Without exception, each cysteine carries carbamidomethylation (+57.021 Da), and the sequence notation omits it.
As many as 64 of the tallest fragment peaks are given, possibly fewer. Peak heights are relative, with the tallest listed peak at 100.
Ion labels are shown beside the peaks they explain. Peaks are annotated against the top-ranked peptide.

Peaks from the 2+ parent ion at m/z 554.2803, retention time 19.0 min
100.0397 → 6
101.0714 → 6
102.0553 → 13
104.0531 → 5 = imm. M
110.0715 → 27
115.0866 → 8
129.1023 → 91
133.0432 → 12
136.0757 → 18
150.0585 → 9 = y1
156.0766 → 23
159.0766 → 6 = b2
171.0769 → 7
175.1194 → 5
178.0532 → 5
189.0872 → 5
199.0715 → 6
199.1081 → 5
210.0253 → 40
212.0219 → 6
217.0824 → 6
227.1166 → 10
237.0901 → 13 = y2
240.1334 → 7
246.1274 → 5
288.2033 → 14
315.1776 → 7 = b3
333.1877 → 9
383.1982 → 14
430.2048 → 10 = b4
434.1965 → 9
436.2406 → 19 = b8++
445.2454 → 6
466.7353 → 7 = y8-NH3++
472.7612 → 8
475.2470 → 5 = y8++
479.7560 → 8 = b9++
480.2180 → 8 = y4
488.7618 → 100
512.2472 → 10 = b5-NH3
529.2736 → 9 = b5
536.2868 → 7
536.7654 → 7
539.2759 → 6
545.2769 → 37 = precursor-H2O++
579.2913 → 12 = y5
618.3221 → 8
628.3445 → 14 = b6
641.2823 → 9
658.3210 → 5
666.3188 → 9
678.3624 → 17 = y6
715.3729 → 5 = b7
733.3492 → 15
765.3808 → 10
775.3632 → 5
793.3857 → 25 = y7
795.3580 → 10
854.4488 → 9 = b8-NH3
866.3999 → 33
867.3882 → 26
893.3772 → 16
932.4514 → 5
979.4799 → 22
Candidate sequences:
#1 ASRDVVSRSM (0.99)
Modified residues: none
Elemental formula: C43H78N16O16S
Calculated monoisotopic mass: 1106.5502 Da
Precursor error: -3.8 ppm
Share of listed intensity explained: 26%
Backbone bonds with an ion: 8 of 9
Protein match: Succinate dehydrogenase [ubiquinone] flavoprotein subunit, mitochondrial (SDHA, P31040)
Residues: 338-347
Organism: Homo sapiens
Precursor neutral mass: 1106.546 Da
Termini: one end was not made by the enzyme
Order not fixed by the main ion series: A1-S2

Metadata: Organism(s): Homo sapiens. Sample conditions: material: prefrontal cortex, sarkosyl-insoluble filament extract; clinical group: FTLD-TDP type C; extract: sarkosyl-insoluble, chymotrypsin digest; fraction: 1. The enzyme used for digestion was chymotrypsin. Spectra were recorded on Q Exactive Plus using HCD fragmentation.